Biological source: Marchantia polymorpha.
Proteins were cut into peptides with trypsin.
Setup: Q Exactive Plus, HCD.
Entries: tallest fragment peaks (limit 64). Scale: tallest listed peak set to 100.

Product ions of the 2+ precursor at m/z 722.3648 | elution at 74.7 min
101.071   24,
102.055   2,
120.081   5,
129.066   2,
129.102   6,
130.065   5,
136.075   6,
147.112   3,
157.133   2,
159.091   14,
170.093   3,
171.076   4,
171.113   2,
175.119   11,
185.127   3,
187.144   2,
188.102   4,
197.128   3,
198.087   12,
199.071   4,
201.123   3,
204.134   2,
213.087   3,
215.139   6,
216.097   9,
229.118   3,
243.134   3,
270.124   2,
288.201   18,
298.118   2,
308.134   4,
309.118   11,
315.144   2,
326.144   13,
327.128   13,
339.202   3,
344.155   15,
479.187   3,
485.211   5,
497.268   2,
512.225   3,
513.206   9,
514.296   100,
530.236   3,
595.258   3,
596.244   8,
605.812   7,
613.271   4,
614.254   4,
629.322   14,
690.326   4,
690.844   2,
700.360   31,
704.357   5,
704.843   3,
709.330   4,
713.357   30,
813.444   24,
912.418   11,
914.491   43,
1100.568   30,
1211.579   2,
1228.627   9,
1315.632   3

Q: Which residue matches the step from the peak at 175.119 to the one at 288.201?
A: Peak-to-peak difference 113.082; matches leucine or isoleucine (L/I), residue mass 113.084.

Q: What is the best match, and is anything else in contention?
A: QSQWTIADPELR, probability 99%

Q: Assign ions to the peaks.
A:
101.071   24 a1,
102.055   2 Imm-E,
120.081   5 ?,
129.066   2 ?,
129.102   6 ?,
130.065   5 ?,
136.075   6 ?,
147.112   3 ?,
157.133   2 internal IA-CO,
159.091   14 Imm-W,
170.093   3 ?,
171.076   4 ?,
171.113   2 ?,
175.119   11 y1,
185.127   3 internal IA,
187.144   2 internal TI-CO,
188.102   4 a2,
197.128   3 internal TI-H2O,
198.087   12 b2-H2O,
199.071   4 b2-NH3,
201.123   3 ?,
204.134   2 ?,
213.087   3 internal DP,
215.139   6 internal TI,
216.097   9 b2,
229.118   3 ?,
243.134   3 internal EL,
270.124   2 ?,
288.201   18 y2,
298.118   2 ?,
308.134   4 ?,
309.118   11 ?,
315.144   2 internal QW,
326.144   13 b3-H2O,
327.128   13 b3-NH3,
339.202   3 ?,
344.155   15 b3,
479.187   3 ?,
485.211   5 ?,
497.268   2 y4-NH3,
512.225   3 b4-H2O,
513.206   9 b4-NH3,
514.296   100 y4,
530.236   3 b4,
595.258   3 ?,
596.244   8 ?,
605.812   7 y10-H2O++,
613.271   4 b5-H2O,
614.254   4 b5-NH3,
629.322   14 y5,
690.326   4 ?,
690.844   2 ?,
700.360   31 y6,
704.357   5 ?,
704.843   3 ?,
709.330   4 ?,
713.357   30 prec-H2O++,
813.444   24 y7,
912.418   11 b8-H2O,
914.491   43 y8,
1100.568   30 y9,
1211.579   2 ?,
1228.627   9 y10,
1315.632   3 ?

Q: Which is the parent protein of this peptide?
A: Exocyst subunit Exo70 family protein (Mp_5g19550, A0AAF6BK44), residues 577 to 588; number of other genes with the same peptide: 1.